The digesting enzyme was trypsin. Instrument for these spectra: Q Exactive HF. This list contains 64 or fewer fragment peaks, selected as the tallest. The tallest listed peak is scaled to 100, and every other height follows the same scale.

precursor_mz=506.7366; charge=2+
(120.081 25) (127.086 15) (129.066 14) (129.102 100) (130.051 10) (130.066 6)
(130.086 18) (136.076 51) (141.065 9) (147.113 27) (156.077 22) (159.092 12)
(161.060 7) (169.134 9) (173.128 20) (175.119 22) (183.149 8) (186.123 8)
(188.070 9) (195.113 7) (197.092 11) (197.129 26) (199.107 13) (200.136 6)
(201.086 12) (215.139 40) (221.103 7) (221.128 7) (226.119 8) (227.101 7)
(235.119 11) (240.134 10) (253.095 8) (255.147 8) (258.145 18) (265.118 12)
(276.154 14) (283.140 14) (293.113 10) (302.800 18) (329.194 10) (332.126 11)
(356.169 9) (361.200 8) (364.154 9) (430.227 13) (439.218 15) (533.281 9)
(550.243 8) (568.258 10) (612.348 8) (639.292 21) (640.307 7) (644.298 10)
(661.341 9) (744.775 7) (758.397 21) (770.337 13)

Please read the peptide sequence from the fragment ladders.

Precursor m/z = 506.7366, charge = 2+, neutral mass = 1011.459 Da.

y series | from C-terminus | start H2O + H+ (19.018):
y1 147.113: +128.095 = K
y2 276.154: +129.041 = E
y3 439.218: +163.064 = Y
y4 568.258: +129.040 = E
y5 639.292: +71.034 = A
y6 770.337: +131.045 = M
Step from the last y ion to MH+: 242.13 = possibly E + L/I, or K + N (order not shown)

Reading, N- to C-terminus: (242.13 Da)MAEYEK (unresolved stretches are given as masses).

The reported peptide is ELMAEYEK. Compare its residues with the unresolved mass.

242.13: EL, 242.127 by calculation
Its calculated mass is 1011.458 Da, and the precursor gives 1011.459.

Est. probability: 99%
Assignments:
m/z 147.113: y1
m/z 276.154: y2
m/z 439.218: y3
m/z 568.258: y4
m/z 639.292: y5
m/z 770.337: y6
m/z 129.102: y1-H2O
m/z 130.086: y1-NH3
m/z 258.145: y2-H2O
m/z 550.243: y4-H2O
m/z 215.139: a2
m/z 332.126: internal MAE
m/z 136.076: imm(Y)